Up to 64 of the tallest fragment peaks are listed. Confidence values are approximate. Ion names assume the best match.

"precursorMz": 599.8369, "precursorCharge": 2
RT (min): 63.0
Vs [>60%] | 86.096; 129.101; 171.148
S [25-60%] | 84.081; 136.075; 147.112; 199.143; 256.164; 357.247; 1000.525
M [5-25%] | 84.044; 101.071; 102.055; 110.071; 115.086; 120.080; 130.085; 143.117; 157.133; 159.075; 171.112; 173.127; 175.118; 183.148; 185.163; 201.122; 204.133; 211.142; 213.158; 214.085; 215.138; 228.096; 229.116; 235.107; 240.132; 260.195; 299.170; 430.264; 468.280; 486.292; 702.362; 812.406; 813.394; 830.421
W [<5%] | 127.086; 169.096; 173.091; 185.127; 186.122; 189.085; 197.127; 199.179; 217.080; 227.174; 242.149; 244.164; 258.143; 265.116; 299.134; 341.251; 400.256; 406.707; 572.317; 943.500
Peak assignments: 147.11 y1 +K, 260.20 y2 +L, 357.25 y3 +P, 486.29 y4 +E, 702.36 y6 +TD, 830.42 y7 +Q, 943.50 y8 +L, 1000.53 y9 +G, 199.14 b2 +VV, 256.16 b3 +G, 129.10 y1-H2O, 130.09 y1-NH3, 468.28 y4-H2O, 812.41 y7-H2O, 813.39 y7-NH3, 406.71 y7-H2O 2+, 171.15 a2, 143.12 int(GL-CO), 171.11 int(GL), 183.15 int(PL-CO), 189.09 int(TD-CO), 211.14 int(PL), 217.08 int(TD), 242.15 int(LQ), 299.17 int(GLQ), 84.04 immonium E-H2O, 84.08 immonium K-NH3, 86.10 immonium L/I, 101.07 immonium Q, 102.06 immonium E
Possible sequences:
1) VVGLQTDEPLK - 99%
Modified residues: none
Chemical formula: C53H91N13O18
Theoretical neutral mass: 1197.6605 Da
Error: -1.0 ppm
Precursor neutral mass: 1197.659 Da

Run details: Proteolysis: trypsin. The instrument was Q Exactive Plus, and the fragmentation method was HCD.